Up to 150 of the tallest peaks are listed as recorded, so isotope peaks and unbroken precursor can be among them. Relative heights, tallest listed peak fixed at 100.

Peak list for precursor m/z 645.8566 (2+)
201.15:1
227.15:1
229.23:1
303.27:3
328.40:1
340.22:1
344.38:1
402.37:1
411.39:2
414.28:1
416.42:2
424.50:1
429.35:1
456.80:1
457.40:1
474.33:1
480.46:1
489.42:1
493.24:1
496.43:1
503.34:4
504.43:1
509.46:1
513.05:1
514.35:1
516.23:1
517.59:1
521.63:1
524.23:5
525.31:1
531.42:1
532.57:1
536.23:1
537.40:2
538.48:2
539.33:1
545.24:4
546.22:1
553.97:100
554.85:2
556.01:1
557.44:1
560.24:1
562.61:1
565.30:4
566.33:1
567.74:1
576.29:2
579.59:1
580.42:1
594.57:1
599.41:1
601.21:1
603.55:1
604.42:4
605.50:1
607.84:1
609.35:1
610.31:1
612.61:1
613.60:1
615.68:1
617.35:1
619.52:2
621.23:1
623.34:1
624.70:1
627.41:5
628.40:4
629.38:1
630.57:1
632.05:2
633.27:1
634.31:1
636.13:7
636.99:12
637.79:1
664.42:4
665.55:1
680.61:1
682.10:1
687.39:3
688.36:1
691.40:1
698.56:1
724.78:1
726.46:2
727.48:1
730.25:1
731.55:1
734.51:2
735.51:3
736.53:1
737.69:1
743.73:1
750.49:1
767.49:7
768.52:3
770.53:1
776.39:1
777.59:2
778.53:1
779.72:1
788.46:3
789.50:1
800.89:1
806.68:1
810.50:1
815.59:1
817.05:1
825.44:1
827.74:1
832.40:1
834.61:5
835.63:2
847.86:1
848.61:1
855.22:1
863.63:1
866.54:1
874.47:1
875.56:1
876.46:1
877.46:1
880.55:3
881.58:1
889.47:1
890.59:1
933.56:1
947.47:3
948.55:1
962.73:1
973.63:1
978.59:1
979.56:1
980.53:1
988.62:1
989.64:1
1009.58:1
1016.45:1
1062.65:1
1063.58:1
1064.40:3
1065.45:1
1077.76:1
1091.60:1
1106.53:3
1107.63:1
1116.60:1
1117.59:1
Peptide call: LDEVGIVYVGAR
Assignment confidence: 90%
PTMs: none
Formula: C58H95N15O18
Precursor error: +0.5 ppm
Explained intensity: 12%
Backbone bonds with an ion: 4 of 11
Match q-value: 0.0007
Precursor neutral mass: 1289.699 Da
Residues the ladder does not order: L1-V4, G5-I6, Y8-V9, G10-R12
Peak labels:
- p-H2O^2, 636.99
- y8, 834.61
- b6, 627.41
- y5, 565.30
- y6, 664.42
- y3, 303.27
- y8 iso1, 835.63
- y6 iso1, 665.55
- y5 iso1, 566.33

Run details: The study covers Bathymodiolus thermophilus and Bathymodiolus azoricus. Conditions of this sample: material: gill tissue. The digesting enzyme was trypsin. Low-resolution MS/MS; allow 0.5 m/z on fragment masses.